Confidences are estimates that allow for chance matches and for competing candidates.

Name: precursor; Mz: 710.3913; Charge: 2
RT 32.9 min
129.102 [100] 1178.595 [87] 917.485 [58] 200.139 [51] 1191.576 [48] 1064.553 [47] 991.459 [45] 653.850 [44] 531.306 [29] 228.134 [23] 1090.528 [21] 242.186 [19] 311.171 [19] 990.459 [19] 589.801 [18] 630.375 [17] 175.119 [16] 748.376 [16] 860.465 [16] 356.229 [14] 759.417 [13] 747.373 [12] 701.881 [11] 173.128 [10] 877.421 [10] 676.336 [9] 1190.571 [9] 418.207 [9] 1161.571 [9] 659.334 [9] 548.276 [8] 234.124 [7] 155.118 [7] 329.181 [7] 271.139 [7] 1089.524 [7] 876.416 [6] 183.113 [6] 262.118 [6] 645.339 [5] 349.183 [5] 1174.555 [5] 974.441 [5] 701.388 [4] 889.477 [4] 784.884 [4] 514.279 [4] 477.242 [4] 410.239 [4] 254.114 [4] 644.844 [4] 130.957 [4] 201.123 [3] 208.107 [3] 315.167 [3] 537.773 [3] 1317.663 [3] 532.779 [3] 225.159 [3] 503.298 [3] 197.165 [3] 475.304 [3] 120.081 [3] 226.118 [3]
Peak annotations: 120.081: imm. F; 175.119: y1; 225.159: b2-NH3; 234.124: int NF-CO; 242.186: b2; 262.118: int NF; 356.229: b3; 475.304: a4; 503.298: b4; 514.279: y4-NH3; 531.306: y4; 532.779: y9^2; 589.801: y10^2; 630.375: y5; 644.844: y11-H2O^2; 645.339: y11-NH3^2; 653.850: y11^2; 701.388: precursor-H2O^2; 701.881: precursor-NH3^2; 759.417: y6; 860.465: y7; 889.477: b8; 917.485: y8; 1064.553: y9; 1161.571: y10-NH3; 1178.595: y10
Candidates:
1) IKNFGTEVPMKR: secure, 99%
Modified residues: none
Molecular formula: C63H106N18O17S
Cleavages seen: 9 of 11

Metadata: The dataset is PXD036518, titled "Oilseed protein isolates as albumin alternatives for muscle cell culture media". The sample: organism: Brassica napus; material: rapeseed protein isolate; extract: alkaline extraction, acid precipitation, soluble at pH 7.2, ultrafiltration 3 kDa. The digest was prepared with trypsin. Instrument = Orbitrap Exploris 480; fragmentation = HCD.